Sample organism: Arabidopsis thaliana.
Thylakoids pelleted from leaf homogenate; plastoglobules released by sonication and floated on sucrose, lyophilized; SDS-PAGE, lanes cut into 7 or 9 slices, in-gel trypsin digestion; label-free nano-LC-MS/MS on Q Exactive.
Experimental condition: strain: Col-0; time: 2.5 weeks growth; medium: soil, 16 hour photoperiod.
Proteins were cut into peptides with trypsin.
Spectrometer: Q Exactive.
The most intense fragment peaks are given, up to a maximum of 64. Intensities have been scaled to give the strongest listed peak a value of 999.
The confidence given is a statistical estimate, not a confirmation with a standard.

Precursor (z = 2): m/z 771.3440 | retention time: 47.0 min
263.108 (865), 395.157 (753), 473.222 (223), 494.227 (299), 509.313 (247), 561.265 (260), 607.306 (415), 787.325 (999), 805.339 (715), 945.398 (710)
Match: EDFLDNAASLAFDN [60%]
Neutral mass: 1540.673 Da
Peak annotations: 395.16 = y3; 805.34 = b7; 561.27 = y5-H2O; 787.33 = b7-H2O; 945.40 = b9-H2O